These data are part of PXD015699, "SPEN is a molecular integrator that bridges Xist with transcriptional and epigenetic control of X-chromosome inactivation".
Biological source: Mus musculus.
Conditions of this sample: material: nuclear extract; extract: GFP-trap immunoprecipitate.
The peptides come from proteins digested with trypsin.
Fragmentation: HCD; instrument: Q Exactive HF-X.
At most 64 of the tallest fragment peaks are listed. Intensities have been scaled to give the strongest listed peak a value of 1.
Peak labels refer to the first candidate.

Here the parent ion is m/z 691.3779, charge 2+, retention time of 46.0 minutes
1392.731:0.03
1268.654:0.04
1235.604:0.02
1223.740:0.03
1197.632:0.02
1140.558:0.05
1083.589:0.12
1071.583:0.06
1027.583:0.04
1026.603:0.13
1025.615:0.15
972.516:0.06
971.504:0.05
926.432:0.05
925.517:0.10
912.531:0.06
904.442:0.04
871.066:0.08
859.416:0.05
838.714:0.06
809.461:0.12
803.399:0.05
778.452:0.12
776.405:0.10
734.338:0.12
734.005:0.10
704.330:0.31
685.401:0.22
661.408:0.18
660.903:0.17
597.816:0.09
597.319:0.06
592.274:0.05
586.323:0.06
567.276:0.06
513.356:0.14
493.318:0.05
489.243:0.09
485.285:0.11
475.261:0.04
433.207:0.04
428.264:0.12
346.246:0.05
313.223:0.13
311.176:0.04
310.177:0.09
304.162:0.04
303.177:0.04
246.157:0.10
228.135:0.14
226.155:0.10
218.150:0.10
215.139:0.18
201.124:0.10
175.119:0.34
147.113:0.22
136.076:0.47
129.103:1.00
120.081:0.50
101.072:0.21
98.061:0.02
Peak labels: y1 +K = 147.113, y2 +A = 218.150, y3 +K = 346.246, y4 +F = 493.318, y7 +GEV = 778.452, y8 +F = 925.517, y10 +GT = 1083.589, y12 +GQ = 1268.654, y1-H2O = 129.103, y2-NH3 = 201.124, y11-H2O++ = 597.319, y11-NH3++ = 597.816, FGEV internal = 433.207, Q immonium = 101.072, F immonium = 120.081
Proposed peptide: IGQGTFGEVFKAK
Posterior probability: 0.99
Next best: none in contention
Modifications: none
Theoretical neutral mass: 1380.7402 Da
Explained intensity: 37%
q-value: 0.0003